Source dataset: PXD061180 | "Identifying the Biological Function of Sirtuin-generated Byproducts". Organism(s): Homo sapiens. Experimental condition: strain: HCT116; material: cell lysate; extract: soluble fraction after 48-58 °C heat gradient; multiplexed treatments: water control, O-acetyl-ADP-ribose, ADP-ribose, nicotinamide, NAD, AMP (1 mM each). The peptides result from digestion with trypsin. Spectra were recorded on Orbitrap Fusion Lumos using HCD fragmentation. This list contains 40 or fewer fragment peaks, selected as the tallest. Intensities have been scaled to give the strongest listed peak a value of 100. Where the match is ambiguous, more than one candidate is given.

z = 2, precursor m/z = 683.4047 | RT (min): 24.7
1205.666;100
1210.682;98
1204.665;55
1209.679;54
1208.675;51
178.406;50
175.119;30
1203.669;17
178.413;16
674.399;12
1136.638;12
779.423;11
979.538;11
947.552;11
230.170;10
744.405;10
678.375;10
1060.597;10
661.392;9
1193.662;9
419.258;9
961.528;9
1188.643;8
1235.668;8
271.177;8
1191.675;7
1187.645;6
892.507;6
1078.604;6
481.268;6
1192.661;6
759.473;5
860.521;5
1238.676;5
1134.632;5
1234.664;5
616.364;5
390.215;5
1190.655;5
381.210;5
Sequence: [+304.2071]-NSTATLSVIR
Confidence: almost certain
Modifications: a TMTpro tag on the N-terminus | Monoisotopic mass: 1364.7948 Da | Explained intensity: 20% | Bond coverage: 9 of 9 | Measured neutral mass: 1364.795 Da | Peptide ends: one end was not made by the enzyme
Explained peaks:
1205.666;100 (?)
1210.682;98 (?)
1204.665;55 (?)
1209.679;54 (?)
1208.675;51 (?)
178.406;50 (?)
175.119;30 (y1)
1203.669;17 (?)
178.413;16 (?)
674.399;12 (prec-H2O++)
1136.638;12 (?)
779.423;11 (b5)
979.538;11 (b7)
947.552;11 (y9)
230.170;10 (?)
744.405;10 (?)
678.375;10 (b4)
1060.597;10 (b8-H2O)
661.392;9 (?)
1193.662;9 (?)
419.258;9 (b1)
961.528;9 (b7-H2O)
1188.643;8 (?)
1235.668;8 (?)
271.177;8 (y2-NH3)
1191.675;7 (?)
1187.645;6 (?)
892.507;6 (b6)
1078.604;6 (b8)
481.268;6 (?)
1192.661;6 (?)
759.473;5 (y7)
860.521;5 (y8)
1238.676;5 (?)
1134.632;5 (?)
1234.664;5 (?)
616.364;5 (?)
390.215;5 (?)
1190.655;5 (?)
381.210;5 (?)